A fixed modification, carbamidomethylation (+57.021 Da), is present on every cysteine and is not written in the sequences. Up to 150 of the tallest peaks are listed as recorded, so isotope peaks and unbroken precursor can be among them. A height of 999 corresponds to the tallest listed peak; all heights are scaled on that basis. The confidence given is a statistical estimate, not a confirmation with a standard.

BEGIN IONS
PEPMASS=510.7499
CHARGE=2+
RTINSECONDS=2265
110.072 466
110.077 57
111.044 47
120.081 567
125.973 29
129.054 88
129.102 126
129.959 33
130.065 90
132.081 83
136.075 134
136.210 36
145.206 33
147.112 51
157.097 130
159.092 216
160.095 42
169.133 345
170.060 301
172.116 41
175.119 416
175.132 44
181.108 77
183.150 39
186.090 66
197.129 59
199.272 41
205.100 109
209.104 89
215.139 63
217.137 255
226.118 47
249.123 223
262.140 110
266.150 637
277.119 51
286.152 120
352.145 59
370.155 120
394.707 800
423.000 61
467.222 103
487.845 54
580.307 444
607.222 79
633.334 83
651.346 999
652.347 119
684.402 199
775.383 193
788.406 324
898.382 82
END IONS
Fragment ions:
imm(H) 110.07
imm(Y) 136.08
y1 175.12
int(HA-CO) 181.11
a2 205.10
int(HA) 209.10
y2-H2O 286.15
b3-H2O 352.15
b3 370.16
y6++ 394.71
y3 467.22
y4 580.31
y5-H2O 633.33
y5 651.35
y5 isotope 652.35
y6 788.41
Best hit: TMHAIYER, probability 0.99
Modifications: none
Calculated mass: 1019.4859 Da
Error: -0.6 ppm
Cleavages seen: 5 of 7
Source protein: Malonyl-CoA-acyl carrier protein transacylase, mitochondrial (MCAT, Q8IVS2)
Location: 329-336
Taxon: Homo sapiens
Measured neutral mass: 1019.485 Da
Order taken from the database: T1-M2, Y6-E7

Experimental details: The sample under study is from Homo sapiens. Fragmentation used: HCD.